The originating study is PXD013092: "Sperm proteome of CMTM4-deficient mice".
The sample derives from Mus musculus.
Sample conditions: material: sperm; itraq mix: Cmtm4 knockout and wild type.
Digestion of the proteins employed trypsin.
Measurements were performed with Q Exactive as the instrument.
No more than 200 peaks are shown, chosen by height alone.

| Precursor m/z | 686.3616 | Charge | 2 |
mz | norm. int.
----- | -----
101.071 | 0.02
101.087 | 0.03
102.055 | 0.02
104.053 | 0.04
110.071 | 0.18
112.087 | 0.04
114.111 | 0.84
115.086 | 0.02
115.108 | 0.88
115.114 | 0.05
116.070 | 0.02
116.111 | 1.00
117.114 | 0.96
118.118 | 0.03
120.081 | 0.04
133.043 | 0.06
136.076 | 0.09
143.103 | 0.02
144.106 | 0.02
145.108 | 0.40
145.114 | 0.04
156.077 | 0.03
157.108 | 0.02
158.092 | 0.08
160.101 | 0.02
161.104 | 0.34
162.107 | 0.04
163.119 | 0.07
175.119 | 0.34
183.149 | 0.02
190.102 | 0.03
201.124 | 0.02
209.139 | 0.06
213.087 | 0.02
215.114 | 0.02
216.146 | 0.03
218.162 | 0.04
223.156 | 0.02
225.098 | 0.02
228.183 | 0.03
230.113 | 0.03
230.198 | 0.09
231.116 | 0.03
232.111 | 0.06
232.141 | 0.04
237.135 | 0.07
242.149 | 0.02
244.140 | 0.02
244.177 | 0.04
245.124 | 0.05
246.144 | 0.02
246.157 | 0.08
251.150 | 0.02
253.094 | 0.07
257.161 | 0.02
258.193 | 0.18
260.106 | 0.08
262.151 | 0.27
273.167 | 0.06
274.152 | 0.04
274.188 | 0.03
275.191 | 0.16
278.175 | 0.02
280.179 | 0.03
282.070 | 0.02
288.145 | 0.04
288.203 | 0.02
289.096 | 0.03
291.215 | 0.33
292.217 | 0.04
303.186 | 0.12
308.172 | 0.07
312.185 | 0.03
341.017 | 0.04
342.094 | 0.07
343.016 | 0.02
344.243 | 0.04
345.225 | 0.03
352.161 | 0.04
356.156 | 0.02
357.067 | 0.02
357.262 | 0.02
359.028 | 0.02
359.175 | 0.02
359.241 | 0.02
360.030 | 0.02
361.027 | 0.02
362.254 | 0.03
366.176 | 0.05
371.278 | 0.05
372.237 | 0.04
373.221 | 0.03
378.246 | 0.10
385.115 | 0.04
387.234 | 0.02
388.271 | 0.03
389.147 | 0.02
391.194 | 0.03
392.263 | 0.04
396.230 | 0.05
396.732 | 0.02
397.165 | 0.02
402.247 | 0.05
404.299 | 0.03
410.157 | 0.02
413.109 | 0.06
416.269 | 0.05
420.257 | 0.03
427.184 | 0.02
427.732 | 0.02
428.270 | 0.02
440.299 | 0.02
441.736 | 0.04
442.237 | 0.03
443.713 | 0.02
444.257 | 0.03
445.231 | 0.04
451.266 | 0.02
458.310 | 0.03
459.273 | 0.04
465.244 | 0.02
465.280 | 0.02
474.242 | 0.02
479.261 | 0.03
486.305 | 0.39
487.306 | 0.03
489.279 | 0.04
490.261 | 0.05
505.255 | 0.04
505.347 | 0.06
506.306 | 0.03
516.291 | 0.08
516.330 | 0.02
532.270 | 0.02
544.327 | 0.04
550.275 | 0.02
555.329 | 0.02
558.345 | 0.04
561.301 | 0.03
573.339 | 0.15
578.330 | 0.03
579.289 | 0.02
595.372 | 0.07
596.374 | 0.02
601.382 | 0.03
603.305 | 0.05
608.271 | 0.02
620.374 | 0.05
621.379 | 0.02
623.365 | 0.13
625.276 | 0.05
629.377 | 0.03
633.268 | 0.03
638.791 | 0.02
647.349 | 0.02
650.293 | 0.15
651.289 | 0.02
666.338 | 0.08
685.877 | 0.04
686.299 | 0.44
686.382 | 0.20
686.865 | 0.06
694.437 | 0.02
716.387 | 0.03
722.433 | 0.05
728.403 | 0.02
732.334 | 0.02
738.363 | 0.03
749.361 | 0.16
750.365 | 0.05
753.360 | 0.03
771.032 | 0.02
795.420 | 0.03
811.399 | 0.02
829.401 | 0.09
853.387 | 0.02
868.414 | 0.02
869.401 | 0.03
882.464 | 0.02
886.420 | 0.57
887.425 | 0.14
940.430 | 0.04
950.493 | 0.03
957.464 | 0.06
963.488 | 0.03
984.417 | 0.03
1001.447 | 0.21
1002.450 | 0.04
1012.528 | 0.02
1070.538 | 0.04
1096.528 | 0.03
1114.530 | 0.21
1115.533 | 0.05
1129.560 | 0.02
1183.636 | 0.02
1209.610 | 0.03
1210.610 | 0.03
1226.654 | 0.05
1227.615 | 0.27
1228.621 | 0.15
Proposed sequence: (+144.10)-LLDHVC(+57.02)VESR - 0.99
Modified residues: an iTRAQ 4-plex tag on the N-terminus and carbamidomethylation on C6 | Formula: C55[13C]3H98N17[15N]O18S | Monoisotopic mass: 1370.7098 Da | Backbone bonds with an ion: 9 of 9 | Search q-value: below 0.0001 | Protein: GH3 domain-containing protein (Ghdc, Q99J23) | Stretches of unproven order: none
Peaks accounted for:
immonium E	102.055
immonium H	110.071
immonium R-NH3	112.087
reporter ion	114.111
reporter ion	115.108
reporter ion	115.114
reporter ion	116.111
reporter ion	117.114
reporter ion M+1	118.118
immonium C(cam)	133.043
whole tag	145.108
y1-H2O	157.108
y1-NH3	158.092
y1	175.119
HV-CO internal	209.139
DH-CO internal	225.098
a1	230.198
VC(+57.02)-CO internal	232.111
HV internal	237.135
y2-H2O	244.140
y2-NH3	245.124
DH internal	253.094
b1	258.193
VC(+57.02) internal	260.106
y2	262.151
DHV internal	352.161
VC(+57.02)V internal	359.175
y6-H2O 2+	366.176
b2	371.278
C(+57.02)VE internal	389.147
y3	391.194
HVC(+57.02) internal	397.165
b6 2+	441.736
b6 2+ M+1	442.237
y7 2+	443.713
a3	458.310
LDHV internal	465.244
b3	486.305
b3 M+1	487.306
y4	490.261
a4	595.372
a4 M+1	596.374
b4	623.365
y5-NH3	633.268
y5	650.293
a5	694.437
b5	722.433
y6-NH3	732.334
y6	749.361
y6 M+1	750.365
y7-H2O	868.414
y7-NH3	869.401
b6	882.464
y7	886.420
y7 M+1	887.425
y8-NH3	984.417
y8	1001.447
y8 M+1	1002.450
y9-H2O	1096.528
y9	1114.530
y9 M+1	1115.533